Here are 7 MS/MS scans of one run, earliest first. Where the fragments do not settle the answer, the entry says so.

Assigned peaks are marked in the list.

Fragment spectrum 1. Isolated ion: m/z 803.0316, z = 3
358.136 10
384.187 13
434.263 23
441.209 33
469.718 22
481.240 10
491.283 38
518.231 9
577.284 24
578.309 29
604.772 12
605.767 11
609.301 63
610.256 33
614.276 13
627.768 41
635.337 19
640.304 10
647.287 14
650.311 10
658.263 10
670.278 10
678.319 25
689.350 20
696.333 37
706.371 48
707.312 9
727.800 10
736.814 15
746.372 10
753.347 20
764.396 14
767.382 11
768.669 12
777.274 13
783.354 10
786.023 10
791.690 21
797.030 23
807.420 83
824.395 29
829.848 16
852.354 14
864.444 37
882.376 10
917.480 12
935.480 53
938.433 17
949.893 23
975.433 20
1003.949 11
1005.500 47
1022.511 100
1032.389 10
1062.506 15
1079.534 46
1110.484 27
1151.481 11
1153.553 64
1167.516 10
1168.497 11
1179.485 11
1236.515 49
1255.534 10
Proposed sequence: no peptide assigned

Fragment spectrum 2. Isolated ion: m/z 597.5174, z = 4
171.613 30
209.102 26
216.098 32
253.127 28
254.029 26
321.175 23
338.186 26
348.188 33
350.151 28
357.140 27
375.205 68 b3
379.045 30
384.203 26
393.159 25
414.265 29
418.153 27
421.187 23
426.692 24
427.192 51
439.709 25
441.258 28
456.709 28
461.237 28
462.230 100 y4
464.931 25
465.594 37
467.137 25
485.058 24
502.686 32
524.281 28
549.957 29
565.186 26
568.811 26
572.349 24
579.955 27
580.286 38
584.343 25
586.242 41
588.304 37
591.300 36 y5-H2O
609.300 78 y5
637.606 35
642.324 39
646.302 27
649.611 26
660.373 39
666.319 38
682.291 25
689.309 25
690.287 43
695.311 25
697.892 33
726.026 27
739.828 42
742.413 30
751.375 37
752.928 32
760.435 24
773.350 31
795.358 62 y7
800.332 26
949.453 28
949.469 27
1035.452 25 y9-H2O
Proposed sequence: (+57.02)-AFVHWYVGEGMEEGEFSEAR, 0.25 / AFVH(+57.02)WYVGEGMEEGEFSEAR, 0.05

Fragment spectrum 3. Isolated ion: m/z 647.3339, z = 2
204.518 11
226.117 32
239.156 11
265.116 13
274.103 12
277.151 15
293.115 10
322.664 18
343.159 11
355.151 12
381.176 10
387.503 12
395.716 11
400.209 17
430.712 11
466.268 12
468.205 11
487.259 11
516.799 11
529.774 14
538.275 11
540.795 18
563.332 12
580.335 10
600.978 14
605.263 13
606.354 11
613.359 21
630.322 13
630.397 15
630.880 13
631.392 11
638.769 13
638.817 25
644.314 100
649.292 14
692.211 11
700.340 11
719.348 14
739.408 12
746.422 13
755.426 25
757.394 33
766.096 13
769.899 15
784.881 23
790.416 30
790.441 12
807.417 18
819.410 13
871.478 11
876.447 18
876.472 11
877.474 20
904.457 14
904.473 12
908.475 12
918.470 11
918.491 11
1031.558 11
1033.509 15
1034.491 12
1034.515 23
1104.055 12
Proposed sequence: none found

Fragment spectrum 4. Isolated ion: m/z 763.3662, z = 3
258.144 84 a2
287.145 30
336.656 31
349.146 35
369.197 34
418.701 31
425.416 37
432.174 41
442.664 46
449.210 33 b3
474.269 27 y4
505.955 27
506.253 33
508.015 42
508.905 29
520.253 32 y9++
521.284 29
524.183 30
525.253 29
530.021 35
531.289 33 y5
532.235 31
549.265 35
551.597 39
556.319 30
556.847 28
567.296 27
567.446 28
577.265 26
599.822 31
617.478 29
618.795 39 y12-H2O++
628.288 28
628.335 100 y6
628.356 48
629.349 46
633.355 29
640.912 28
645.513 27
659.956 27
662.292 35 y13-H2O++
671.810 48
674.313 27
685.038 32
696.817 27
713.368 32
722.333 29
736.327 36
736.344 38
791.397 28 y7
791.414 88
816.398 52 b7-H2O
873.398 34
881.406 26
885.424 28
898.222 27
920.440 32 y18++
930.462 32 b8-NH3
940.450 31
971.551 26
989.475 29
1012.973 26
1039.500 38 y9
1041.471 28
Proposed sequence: (+57.02)-DLYANTVLSGGTTM(+15.99)YPGIADR, 0.25

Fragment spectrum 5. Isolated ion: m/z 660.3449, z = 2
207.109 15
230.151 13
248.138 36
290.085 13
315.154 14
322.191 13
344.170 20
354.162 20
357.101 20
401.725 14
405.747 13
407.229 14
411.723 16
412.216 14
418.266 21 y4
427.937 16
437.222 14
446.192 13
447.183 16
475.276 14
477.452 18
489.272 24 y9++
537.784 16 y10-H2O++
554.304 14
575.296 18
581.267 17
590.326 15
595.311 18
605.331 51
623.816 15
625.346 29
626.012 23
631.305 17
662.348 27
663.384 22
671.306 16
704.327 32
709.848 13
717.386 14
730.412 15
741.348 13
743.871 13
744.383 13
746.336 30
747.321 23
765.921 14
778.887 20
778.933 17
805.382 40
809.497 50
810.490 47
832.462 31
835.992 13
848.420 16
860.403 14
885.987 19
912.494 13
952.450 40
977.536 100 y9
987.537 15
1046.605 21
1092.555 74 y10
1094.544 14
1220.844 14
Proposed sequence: (+57.02)-GIDPFSLDALSK, 0.40

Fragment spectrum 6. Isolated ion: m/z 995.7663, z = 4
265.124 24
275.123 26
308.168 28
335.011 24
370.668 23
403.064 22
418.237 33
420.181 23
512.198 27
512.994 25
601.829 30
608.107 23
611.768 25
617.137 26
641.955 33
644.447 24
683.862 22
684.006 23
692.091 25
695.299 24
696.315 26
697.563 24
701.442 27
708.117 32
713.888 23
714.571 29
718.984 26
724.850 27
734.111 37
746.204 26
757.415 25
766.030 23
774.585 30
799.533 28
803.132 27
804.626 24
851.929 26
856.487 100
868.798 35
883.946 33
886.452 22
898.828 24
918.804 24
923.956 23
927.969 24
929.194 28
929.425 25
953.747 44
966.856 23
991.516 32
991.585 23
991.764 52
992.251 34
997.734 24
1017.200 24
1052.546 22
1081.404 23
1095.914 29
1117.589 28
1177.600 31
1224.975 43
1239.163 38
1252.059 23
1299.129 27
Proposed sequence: unknown

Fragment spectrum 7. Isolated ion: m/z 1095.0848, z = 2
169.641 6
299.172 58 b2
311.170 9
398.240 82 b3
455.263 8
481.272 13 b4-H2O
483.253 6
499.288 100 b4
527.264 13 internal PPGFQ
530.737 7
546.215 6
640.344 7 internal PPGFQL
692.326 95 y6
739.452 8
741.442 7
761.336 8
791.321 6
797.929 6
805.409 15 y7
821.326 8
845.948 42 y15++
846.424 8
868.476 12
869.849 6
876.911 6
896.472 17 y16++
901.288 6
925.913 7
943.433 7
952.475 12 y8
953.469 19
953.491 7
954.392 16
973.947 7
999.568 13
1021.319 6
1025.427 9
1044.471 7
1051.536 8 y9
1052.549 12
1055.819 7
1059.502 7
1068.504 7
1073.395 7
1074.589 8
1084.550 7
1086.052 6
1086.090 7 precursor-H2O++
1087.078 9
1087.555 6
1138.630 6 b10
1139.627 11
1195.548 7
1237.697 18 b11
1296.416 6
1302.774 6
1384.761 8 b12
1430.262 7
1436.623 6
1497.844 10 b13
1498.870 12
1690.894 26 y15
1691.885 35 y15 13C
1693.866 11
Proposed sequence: (+57.02)-IQVTPPGFQLVFLPFADDK, 0.40

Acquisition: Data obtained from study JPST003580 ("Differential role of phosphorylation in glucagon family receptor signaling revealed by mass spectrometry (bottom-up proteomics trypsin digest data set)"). Species of origin: Homo sapiens. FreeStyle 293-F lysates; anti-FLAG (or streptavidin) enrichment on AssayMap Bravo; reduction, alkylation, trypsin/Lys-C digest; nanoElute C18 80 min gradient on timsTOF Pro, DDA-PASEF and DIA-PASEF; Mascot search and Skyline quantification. Proteins were proteolysed with trypsin.